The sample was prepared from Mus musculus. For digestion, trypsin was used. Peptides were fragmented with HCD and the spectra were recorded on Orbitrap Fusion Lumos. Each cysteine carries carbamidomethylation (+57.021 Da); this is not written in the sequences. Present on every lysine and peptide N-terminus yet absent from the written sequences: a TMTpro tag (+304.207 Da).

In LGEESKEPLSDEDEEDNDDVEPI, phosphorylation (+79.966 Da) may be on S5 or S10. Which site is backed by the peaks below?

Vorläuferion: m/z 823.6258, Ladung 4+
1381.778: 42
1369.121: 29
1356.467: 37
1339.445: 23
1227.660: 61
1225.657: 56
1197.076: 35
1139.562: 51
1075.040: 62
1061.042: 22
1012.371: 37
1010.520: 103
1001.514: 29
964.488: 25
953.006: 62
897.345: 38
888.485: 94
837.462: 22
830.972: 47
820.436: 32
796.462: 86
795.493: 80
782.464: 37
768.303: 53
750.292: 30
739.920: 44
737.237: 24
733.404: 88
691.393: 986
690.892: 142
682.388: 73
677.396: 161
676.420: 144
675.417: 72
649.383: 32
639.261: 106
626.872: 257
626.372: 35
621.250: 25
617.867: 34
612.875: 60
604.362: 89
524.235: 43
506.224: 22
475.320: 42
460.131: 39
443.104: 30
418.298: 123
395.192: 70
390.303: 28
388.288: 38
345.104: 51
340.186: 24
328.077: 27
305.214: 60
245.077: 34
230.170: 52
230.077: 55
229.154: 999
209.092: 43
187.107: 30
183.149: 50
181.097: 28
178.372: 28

Site = S10; peptide = LGEESKEPLS[Phospho]DEDEEDNDDVEPI. Agreement with b6(2+) at 626.872, b7(2+) at 691.393 and b9(2+) at 796.462 is found for S10 but not for S5.

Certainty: very strong, 99%
Fragment assignments:
229.154  y2
230.077  internal-DN
245.077  internal-DE
305.214  whole tag
340.186  y3-18
345.104  internal-DND
390.303  a1
418.298  b1
460.131  internal-DNDD
475.320  b2
604.362  b3
617.867  b6-18(2+)
626.872  b6(2+)
649.383  internal-ESK
682.388  b7-18(2+)
691.393  b7(2+)
733.404  b4
737.237  internal-PLS[Phospho]DED
739.920  b8(2+)
796.462  b9(2+)
820.436  b5
830.972  b10-98(2+)
888.485  b11-98(2+)
953.006  b12-98(2+)
1010.520  b13-98(2+)
1075.040  b14-98(2+)
1139.562  b15-98(2+)
1197.076  b16-98(2+)
1369.121  b19-98(2+)
1381.778  b7